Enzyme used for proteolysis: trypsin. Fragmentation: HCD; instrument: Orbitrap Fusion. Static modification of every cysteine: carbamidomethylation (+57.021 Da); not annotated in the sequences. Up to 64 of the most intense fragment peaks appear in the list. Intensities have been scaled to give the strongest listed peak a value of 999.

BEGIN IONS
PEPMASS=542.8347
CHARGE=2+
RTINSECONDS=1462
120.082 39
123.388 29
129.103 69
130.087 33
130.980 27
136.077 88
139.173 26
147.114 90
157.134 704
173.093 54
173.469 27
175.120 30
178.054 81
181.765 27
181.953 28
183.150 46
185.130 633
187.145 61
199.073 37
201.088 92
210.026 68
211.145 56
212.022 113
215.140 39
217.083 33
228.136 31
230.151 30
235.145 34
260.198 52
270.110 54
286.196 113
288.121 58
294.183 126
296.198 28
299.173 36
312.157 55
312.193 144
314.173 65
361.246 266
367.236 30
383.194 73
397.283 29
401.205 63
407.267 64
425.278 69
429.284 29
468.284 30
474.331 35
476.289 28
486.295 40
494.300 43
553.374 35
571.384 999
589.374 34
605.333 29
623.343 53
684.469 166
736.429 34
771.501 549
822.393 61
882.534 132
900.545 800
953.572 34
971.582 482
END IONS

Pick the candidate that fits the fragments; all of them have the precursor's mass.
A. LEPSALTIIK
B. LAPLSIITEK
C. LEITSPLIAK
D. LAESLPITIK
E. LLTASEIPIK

Option D, LAESLPITIK.

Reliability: firm, 99%
Matched peaks: y1 147.114, y2 260.198, y3 361.246, y4 474.331, y5 571.384, y5^2 286.196, y6 684.469, y7 771.501, y8 900.545, y9 971.582, y9^2 486.295, b2 185.130, b3 314.173, b4 401.205, y1-H2O 129.103, y1-NH3 130.087, y5-H2O 553.374, y8-H2O 882.534, y9-H2O 953.572, b4-H2O 383.194, a2 157.134, int(AE-CO) 173.093, int(LP-CO) 183.150, int(IT-CO) 187.145, int(ES-H2O) 199.073, int(AE) 201.088, int(LP) 211.145, int(IT) 215.140, int(ES) 217.083, int(AES-H2O) 270.110, int(AES) 288.121, int(PIT-H2O) 294.183, int(PIT) 312.193, int(LPIT) 425.278